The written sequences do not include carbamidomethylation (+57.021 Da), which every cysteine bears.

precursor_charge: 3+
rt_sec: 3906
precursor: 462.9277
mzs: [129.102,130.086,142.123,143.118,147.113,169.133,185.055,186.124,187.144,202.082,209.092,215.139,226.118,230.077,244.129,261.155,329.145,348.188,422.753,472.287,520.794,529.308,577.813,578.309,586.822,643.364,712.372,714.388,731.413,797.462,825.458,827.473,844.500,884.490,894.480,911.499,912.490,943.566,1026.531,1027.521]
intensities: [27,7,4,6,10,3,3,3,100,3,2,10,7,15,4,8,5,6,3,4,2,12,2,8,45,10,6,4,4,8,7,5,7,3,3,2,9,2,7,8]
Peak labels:
ion	m/z
y1-H2O	129.102
y1-NH3	130.086
y1	147.113
a2	187.144
internal SN	202.082
b2	215.139
internal DN	230.077
y2-NH3	244.129
y2	261.155
internal DNV	329.145
y3	348.188
y7++	422.753
y8++	472.287
y9-NH3++	520.794
y9++	529.308
y10-H2O++	577.813
y10-NH3++	578.309
y10++	586.822
y11++	643.364
y6-NH3	714.388
y6	731.413
y7-NH3	827.473
y7	844.500
y8	943.566
Putative peptide: TLDNVLRNISNK (99%)
Modified residues: none
Calculated mass: 1385.7627 Da
Precursor error: -1.0 ppm
Bond coverage: 9 of 11

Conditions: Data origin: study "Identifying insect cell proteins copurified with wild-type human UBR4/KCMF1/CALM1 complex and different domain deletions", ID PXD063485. The sample is from Trichoplusia ni. Digestion of the proteins employed trypsin. Instrument = Orbitrap Exploris 480; fragmentation = HCD.